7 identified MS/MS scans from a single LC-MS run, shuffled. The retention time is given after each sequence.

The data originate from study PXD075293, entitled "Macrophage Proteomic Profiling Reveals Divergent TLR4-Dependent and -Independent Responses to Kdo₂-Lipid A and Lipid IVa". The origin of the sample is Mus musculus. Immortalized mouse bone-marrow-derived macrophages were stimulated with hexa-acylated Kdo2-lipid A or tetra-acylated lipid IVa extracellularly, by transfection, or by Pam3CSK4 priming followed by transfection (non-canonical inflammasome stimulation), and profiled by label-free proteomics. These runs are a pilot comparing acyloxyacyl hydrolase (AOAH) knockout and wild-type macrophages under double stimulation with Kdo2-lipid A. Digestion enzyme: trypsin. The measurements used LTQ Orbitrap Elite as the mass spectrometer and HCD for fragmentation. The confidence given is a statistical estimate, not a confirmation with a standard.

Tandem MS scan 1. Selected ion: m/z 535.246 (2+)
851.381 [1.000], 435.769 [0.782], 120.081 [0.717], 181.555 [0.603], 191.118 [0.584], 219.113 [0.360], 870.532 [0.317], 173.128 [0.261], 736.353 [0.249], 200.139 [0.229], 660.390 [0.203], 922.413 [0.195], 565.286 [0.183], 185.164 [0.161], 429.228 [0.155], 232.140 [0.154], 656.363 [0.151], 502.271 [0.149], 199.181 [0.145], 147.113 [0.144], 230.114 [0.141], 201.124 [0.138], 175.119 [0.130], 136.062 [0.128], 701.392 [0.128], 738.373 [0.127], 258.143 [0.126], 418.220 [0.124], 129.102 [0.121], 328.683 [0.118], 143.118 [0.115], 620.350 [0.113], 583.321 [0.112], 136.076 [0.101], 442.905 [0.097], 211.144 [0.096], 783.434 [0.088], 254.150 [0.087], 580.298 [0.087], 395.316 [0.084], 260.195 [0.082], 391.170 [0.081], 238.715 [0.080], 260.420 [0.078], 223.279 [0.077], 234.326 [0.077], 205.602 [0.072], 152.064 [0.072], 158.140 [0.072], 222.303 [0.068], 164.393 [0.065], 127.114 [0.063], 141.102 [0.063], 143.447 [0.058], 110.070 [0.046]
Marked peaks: 175.119 -> y(1) | 232.140 -> y(2) | 418.220 -> y(3) | 565.286 -> y(4) | 736.353 -> y(6) | 851.381 -> y(7) | 922.413 -> y(8) | 219.113 -> b(2) | 191.118 -> a(2) | 120.081 -> Imm-F
Peptide call: FADGNFWGR [99%]
RT: 81.0 min

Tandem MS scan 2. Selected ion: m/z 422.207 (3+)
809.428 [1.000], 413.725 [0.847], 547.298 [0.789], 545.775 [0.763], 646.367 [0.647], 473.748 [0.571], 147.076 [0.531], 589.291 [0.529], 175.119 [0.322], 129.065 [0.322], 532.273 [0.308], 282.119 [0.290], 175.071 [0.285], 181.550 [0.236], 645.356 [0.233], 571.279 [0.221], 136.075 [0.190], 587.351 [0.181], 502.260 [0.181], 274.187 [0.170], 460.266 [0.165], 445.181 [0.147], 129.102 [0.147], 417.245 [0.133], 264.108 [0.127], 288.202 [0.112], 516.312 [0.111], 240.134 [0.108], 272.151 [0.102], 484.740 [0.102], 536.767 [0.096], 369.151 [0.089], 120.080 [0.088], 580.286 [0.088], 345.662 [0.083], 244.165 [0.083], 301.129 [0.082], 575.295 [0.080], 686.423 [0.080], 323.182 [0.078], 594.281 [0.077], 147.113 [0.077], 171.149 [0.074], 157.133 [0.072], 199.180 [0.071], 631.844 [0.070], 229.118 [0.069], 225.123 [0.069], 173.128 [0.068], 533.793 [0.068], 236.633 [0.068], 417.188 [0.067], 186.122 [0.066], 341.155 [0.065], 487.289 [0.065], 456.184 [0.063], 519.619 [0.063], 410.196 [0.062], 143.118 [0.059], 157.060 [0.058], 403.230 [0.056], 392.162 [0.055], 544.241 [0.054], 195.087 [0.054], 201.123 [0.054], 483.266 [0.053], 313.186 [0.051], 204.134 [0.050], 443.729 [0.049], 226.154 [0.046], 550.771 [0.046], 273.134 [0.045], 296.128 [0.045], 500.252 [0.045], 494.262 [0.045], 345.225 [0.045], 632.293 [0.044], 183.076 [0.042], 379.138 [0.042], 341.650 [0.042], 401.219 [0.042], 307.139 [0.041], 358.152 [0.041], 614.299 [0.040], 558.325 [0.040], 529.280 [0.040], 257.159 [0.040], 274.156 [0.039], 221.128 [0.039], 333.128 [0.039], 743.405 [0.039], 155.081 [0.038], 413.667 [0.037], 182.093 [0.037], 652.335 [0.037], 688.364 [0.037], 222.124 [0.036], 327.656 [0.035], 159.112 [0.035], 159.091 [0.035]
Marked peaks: 175.119 -> y(1) | 274.187 -> y(2) | 460.266 -> y(3) | 547.298 -> y(4) | 274.156 -> y(4)^2 | 646.367 -> y(5) | 809.428 -> y(6) | 473.748 -> y(7)^2 | 502.260 -> y(8)^2 | 545.775 -> y(9)^2 | 589.291 -> y(10)^2 | 175.071 -> b(2) | 456.184 -> b(5) | 257.159 -> y(2)-NH3 | 222.124 -> y(3)-NH3^2 | 536.767 -> y(9)-H2O^2 | 580.286 -> y(10)-H2O^2 | 157.060 -> b(2)-H2O | 147.076 -> a(2) | 195.087 -> internal-GH | 264.108 -> internal-SGH-H2O | 273.134 -> internal-HY-CO | 282.119 -> internal-SGH | 301.129 -> internal-HY | 358.152 -> internal-GHY | 369.151 -> internal-SSGH | 445.181 -> internal-SGHY | 136.075 -> Imm-Y | 159.091 -> Imm-W
Peptide call: SSSGHYVSWVR [99%]
RT: 53.8 min

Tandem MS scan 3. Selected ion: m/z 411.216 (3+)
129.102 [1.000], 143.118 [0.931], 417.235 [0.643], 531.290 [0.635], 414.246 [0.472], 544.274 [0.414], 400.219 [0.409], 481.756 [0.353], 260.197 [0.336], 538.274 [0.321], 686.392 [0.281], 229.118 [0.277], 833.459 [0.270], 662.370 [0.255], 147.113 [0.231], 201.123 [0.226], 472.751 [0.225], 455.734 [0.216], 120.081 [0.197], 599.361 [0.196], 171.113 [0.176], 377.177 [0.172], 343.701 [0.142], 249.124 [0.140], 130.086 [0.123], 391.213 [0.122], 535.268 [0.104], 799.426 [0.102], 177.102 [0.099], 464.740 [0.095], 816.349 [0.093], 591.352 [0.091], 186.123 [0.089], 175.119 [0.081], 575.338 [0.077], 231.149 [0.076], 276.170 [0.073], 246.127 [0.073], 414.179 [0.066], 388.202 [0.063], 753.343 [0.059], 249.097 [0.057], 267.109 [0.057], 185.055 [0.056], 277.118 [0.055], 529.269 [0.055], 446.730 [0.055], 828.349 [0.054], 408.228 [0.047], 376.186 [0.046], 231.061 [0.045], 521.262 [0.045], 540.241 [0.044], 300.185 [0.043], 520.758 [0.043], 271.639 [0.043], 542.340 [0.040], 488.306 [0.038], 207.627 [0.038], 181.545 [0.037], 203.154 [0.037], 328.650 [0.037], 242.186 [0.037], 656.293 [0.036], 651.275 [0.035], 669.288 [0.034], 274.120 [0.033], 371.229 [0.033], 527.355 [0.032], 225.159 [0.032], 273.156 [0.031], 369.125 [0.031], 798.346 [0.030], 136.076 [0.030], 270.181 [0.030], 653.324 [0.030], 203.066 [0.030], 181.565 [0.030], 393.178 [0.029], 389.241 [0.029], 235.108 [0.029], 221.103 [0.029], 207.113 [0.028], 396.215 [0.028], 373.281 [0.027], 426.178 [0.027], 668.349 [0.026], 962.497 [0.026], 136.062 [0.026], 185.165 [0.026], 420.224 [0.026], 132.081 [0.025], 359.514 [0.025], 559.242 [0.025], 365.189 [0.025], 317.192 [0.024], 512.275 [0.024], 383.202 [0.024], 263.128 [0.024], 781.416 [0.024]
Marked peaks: 147.113 -> y(1) | 260.197 -> y(2) | 389.241 -> y(3) | 488.306 -> y(4) | 575.338 -> y(5) | 662.370 -> y(6) | 799.426 -> y(7) | 400.219 -> y(7)^2 | 464.740 -> y(8)^2 | 538.274 -> y(9)^2 | 130.086 -> y(1)-NH3 | 242.186 -> y(2)-H2O | 371.229 -> y(3)-H2O | 781.416 -> y(7)-H2O | 391.213 -> y(7)-H2O^2 | 455.734 -> y(8)-H2O^2 | 529.269 -> y(9)-H2O^2 | 129.102 -> a(1) | 276.170 -> a(2) | 414.179 -> internal-FEH | 120.081 -> Imm-F
Peptide call: [+57.0215]-VFEHSSVELK [85%]; alternatively another sequence or form [15%]
RT: 52.5 min

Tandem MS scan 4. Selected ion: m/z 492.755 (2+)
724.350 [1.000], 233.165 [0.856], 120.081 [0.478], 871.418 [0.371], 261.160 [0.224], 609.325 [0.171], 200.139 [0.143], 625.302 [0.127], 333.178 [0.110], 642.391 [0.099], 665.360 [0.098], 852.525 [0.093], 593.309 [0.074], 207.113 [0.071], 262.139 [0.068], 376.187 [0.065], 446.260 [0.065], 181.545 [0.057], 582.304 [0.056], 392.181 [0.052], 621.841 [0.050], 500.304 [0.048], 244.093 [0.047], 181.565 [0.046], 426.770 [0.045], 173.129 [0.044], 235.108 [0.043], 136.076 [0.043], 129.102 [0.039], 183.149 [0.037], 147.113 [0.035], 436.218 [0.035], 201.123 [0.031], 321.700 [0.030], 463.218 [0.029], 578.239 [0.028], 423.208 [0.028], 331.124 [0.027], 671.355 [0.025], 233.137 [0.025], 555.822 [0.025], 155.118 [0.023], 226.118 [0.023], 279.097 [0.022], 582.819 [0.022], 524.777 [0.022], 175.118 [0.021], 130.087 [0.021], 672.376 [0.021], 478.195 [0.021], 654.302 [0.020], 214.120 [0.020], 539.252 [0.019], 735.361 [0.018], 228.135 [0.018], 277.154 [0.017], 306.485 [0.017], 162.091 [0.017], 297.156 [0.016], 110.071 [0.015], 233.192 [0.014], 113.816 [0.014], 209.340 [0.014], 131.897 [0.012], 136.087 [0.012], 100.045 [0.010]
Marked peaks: 147.113 -> y(1) | 262.139 -> y(2) | 333.178 -> y(3) | 446.260 -> y(4) | 609.325 -> y(5) | 724.350 -> y(6) | 871.418 -> y(7) | 436.218 -> y(7)^2 | 261.160 -> b(2) | 376.187 -> b(3) | 539.252 -> b(4) | 129.102 -> y(1)-H2O | 130.087 -> y(1)-NH3 | 233.165 -> a(2) | 277.154 -> internal-YL | 279.097 -> internal-DY | 392.181 -> internal-DYL | 463.218 -> internal-DYLA | 120.081 -> Imm-F | 136.076 -> Imm-Y
Peptide call: LFDYLADK [99%]
RT: 82.3 min

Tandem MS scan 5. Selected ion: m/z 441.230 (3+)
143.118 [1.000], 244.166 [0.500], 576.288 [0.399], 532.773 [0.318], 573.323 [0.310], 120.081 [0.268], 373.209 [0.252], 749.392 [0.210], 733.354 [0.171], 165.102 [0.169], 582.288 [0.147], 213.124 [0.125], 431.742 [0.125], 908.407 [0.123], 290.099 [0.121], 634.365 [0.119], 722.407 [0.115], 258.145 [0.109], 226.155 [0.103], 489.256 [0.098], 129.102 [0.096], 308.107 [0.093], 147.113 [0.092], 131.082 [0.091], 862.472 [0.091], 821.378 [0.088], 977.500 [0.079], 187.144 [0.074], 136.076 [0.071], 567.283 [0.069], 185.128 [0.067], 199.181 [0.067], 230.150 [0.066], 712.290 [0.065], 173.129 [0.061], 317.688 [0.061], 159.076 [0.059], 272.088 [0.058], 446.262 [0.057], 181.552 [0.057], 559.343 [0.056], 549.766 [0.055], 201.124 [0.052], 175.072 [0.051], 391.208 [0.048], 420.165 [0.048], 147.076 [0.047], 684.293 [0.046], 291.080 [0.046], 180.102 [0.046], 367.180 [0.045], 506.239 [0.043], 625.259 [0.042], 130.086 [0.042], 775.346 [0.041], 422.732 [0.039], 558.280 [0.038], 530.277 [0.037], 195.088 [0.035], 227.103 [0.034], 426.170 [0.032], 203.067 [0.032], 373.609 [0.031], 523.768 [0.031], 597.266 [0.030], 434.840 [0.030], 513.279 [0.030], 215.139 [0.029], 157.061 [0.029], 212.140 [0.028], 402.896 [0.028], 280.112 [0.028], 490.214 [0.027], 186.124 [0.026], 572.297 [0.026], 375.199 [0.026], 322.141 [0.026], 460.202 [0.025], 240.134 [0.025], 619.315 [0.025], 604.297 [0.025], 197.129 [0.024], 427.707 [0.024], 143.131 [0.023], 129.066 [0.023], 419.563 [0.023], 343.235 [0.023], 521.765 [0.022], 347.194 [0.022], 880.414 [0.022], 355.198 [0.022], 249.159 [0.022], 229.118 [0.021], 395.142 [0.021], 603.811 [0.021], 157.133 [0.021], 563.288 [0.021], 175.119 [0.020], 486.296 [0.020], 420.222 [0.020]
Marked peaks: 147.113 -> y(1) | 244.166 -> y(2) | 343.235 -> y(3) | 634.365 -> y(6) | 317.688 -> y(6)^2 | 749.392 -> y(7) | 375.199 -> y(7)^2 | 862.472 -> y(8) | 431.742 -> y(8)^2 | 977.500 -> y(9) | 489.256 -> y(9)^2 | 532.773 -> y(10)^2 | 576.288 -> y(11)^2 | 258.145 -> b(2) | 460.202 -> b(4) | 129.102 -> y(1)-H2O | 130.086 -> y(1)-NH3 | 226.155 -> y(2)-H2O | 422.732 -> y(8)-H2O^2 | 523.768 -> y(10)-H2O^2 | 567.283 -> y(11)-H2O^2 | 240.134 -> b(2)-H2O | 143.118 -> a(1) | 230.150 -> a(2) | 147.076 -> internal-SS-CO | 157.061 -> internal-SS-H2O | 175.072 -> internal-SS | 195.088 -> internal-GH | 197.129 -> internal-PV | 201.124 -> internal-DL-CO | 203.067 -> internal-SD | 229.118 -> internal-DL | 272.088 -> internal-SSD-H2O | 290.099 -> internal-SSD | 391.208 -> internal-GHPV
Peptide call: [+57.0215]-ISSDLDGHPVPK [85%]; alternatively another sequence or form [15%]
RT: 49.0 min

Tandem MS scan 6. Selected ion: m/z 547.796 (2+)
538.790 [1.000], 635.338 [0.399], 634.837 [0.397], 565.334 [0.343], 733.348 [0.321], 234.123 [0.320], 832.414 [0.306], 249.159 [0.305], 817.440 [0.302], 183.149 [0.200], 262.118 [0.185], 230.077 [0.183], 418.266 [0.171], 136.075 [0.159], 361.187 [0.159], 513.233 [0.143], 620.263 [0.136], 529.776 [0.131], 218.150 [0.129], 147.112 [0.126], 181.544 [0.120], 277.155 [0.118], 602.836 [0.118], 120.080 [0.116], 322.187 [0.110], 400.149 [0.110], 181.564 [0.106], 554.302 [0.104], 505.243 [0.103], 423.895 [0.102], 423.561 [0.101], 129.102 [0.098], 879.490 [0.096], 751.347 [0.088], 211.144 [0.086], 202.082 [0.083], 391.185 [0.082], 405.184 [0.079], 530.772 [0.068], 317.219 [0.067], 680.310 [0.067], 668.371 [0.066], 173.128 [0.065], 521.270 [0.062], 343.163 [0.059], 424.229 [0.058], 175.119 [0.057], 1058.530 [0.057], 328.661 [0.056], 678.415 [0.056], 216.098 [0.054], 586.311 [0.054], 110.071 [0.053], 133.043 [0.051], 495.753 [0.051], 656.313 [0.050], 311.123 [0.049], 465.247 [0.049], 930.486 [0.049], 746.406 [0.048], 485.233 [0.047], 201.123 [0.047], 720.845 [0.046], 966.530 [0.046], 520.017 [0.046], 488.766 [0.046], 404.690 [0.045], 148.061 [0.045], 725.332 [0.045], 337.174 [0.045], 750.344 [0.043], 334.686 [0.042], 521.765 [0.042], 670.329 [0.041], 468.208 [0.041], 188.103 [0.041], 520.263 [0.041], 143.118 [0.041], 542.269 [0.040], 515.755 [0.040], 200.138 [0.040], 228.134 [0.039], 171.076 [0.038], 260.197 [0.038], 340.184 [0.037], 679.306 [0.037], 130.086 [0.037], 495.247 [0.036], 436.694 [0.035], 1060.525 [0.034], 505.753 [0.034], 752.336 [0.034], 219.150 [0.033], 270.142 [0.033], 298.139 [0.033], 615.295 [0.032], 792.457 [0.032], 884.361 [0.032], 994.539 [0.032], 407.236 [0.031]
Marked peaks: 147.112 -> y(1) | 218.150 -> y(2) | 317.219 -> y(3) | 418.266 -> y(4) | 565.334 -> y(5) | 678.415 -> y(6) | 792.457 -> y(7) | 879.490 -> y(8) | 966.530 -> y(9) | 216.098 -> b(2) | 129.102 -> y(1)-H2O | 130.086 -> y(1)-NH3 | 200.138 -> y(2)-H2O | 201.123 -> y(2)-NH3 | 400.149 -> b(4)-NH3 | 513.233 -> b(5)-NH3 | 188.103 -> a(2) | 538.790 -> precursor-H2O^2 | 120.080 -> Imm-F
Peptide call: QSSNIFTVAK [99%]
RT: 64.1 min

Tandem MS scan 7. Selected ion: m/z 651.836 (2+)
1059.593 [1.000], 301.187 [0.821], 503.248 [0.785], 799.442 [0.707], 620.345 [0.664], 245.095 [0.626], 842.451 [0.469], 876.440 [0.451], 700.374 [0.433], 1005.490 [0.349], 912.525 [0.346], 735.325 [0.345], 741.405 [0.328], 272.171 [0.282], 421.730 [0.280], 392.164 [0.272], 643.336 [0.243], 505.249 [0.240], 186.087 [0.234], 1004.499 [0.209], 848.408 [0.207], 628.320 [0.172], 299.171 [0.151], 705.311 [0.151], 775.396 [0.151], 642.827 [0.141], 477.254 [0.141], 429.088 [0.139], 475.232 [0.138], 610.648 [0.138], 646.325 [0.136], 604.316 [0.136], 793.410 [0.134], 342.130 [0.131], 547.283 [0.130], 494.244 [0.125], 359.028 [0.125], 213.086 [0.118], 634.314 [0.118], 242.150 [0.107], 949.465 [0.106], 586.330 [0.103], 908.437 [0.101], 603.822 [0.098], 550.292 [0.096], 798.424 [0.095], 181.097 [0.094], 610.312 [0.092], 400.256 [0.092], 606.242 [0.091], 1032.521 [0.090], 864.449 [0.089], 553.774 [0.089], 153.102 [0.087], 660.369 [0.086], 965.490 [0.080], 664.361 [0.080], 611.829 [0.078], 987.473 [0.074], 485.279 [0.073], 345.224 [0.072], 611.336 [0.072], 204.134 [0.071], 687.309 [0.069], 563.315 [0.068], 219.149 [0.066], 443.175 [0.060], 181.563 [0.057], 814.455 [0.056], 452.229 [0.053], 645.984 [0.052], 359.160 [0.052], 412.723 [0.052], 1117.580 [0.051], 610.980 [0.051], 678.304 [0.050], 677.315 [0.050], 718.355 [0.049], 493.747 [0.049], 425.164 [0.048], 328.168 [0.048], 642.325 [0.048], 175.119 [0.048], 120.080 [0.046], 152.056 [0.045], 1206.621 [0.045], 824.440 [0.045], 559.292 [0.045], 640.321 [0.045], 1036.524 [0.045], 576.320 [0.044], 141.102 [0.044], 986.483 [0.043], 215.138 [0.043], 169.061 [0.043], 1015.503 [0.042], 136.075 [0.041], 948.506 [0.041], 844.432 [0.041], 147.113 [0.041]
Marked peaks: 175.119 -> y(1) | 345.224 -> y(3) | 547.283 -> y(5) | 660.369 -> y(6) | 775.396 -> y(7) | 876.440 -> y(8) | 1004.499 -> y(9) | 1117.580 -> y(10) | 559.292 -> y(10)^2 | 186.087 -> b(2) | 299.171 -> b(3) | 643.336 -> y(6)-NH3 | 986.483 -> y(9)-H2O | 987.473 -> y(9)-NH3 | 493.747 -> y(9)-H2O^2 | 494.244 -> y(9)-NH3^2 | 550.292 -> y(10)-H2O^2 | 169.061 -> b(2)-NH3 | 642.827 -> precursor-H2O^2
Peptide call: ANLQTDLSDGLR [99%]
RT: 73.9 min